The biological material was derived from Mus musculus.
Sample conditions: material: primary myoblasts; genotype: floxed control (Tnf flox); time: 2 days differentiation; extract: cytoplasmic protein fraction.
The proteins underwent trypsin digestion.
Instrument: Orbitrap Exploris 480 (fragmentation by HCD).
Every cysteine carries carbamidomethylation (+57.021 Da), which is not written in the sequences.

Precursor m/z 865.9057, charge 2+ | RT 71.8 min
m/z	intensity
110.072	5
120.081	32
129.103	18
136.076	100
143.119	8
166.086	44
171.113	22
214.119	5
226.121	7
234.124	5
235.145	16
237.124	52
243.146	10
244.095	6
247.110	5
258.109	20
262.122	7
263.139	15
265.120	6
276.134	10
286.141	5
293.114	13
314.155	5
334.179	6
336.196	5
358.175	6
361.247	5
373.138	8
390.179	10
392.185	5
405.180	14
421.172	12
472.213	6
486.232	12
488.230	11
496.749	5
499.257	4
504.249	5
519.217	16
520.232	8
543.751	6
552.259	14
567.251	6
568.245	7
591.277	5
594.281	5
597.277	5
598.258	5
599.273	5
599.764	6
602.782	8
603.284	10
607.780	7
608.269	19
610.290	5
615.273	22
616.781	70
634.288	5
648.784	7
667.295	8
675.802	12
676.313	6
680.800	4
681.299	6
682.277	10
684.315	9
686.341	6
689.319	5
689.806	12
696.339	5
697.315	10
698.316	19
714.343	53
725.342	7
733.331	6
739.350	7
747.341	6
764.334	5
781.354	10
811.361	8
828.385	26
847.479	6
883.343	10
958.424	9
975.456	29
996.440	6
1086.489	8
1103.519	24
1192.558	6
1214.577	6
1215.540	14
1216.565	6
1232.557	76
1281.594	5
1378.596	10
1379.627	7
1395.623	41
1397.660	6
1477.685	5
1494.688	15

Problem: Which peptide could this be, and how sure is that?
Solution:
  NKDQEVNFQEYVAF, confident

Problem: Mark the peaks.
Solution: 136.076 = Y immonium, 1232.557 = b_10, 616.781 = b_10++, 714.343 = b_6, 237.124 = y_2, 166.086 = y_1, 1395.623 = b_11, 120.081 = F immonium, 975.456 = b_8, 828.385 = b_7, 1103.519 = b_9, 615.273 = b_5, 171.113 = internal VA, 258.109 = internal QE, 608.269 = b_10-NH3++, 698.316 = b_11++, 235.145 = internal YV-CO, 1494.688 = b_12, 263.139 = internal YV, 1215.540 = b_10-NH3, 405.180 = internal FQE, 552.259 = b_9++, 293.114 = internal EY, 689.806 = b_11-NH3++, 486.232 = b_4, 421.172 = internal QEY, 488.230 = b_8++, 276.134 = internal FQ, 243.146 = b_2, 697.315 = b_6-NH3, 390.179 = internal NFQ, 1378.596 = b_11-NH3, 958.424 = b_8-NH3, 143.119 = internal VA-CO, 811.361 = b_7-NH3, 1086.489 = b_9-NH3, 373.138 = internal DQE, 226.121 = b_2-NH3, 568.245 = internal FQEY, 262.122 = internal NF, 607.780 = b_10-H2O++, 358.175 = b_3, 334.179 = internal YVA, 265.120 = internal EY-CO, 244.095 = internal DQ, 543.751 = b_9-NH3++, 392.185 = internal EYV, 214.119 = internal VN, 610.290 = y_5-H2O, 336.196 = y_3, 696.339 = b_6-H2O, 234.124 = internal NF-CO, 499.257 = y_4

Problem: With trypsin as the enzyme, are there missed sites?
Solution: 1: after K2.

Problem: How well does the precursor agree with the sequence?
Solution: +1.2 ppm, based on a calculated m/z of 865.9047.

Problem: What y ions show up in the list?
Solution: y1, y2, y3 and y4.